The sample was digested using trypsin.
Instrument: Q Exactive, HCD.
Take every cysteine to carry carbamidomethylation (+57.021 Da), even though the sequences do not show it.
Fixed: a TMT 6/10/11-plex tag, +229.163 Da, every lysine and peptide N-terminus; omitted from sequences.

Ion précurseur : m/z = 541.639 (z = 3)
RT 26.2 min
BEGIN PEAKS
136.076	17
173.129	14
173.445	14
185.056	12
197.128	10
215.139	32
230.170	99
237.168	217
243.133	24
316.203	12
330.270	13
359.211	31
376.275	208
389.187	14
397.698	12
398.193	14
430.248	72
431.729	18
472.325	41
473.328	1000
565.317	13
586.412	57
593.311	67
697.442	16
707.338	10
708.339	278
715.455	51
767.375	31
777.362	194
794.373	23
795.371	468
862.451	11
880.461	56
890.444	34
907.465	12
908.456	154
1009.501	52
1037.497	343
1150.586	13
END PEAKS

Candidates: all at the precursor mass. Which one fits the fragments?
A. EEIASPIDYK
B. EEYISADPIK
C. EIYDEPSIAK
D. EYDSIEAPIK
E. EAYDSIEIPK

E, i.e. EAYDSIEIPK.

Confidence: 99%
What each peak is:
- immonium Y, 136.076
- int IE-CO, 215.139
- cleaved tag, 230.170
- y2²⁺, 237.168
- int IE, 243.133
- b1, 359.211
- y1, 376.275
- b2, 430.248
- y2, 473.328
- a3, 565.317
- y3, 586.412
- b3, 593.311
- y4-H2O, 697.442
- b4, 708.339
- y4, 715.455
- a5, 767.375
- b5-H2O, 777.362
- b5, 795.371
- a6, 880.461
- b6-H2O, 890.444
- b6, 908.456
- a7, 1009.501
- b7, 1037.497
- b8, 1150.586